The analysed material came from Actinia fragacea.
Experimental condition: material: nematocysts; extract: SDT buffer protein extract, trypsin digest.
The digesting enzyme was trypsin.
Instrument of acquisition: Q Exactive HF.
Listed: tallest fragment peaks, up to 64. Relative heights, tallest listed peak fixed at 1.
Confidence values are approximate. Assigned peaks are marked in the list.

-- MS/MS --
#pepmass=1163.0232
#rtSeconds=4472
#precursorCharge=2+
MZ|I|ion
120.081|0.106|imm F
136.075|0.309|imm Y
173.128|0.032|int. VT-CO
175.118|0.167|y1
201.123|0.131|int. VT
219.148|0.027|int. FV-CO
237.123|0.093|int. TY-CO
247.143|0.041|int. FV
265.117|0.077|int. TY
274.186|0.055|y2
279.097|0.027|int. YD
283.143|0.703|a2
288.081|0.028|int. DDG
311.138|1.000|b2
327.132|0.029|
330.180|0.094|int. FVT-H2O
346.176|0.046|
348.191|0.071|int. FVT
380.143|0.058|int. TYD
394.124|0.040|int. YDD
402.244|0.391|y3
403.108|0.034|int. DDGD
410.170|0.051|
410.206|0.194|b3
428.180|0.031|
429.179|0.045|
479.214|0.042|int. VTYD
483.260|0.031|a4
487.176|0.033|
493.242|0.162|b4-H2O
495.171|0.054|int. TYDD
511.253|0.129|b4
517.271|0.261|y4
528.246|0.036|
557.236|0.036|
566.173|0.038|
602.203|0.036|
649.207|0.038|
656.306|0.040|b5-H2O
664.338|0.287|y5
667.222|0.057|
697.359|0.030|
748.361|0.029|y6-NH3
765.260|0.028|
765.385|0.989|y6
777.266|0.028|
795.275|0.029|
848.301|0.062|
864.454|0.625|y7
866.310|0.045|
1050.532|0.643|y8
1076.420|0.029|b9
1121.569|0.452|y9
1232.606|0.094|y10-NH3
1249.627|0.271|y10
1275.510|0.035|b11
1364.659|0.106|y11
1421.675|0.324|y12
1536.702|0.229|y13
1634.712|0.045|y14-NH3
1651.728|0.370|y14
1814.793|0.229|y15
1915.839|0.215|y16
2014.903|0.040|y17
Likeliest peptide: YFVTYDDGDQAWVTFDQVR
Match confidence: confident, 99%
Chemical formula: C107H145N25O34 | Cleavages seen: 17 of 18 | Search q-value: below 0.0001 | Observed mass: 2324.032 Da | Residues the ladder does not order: Y1-F2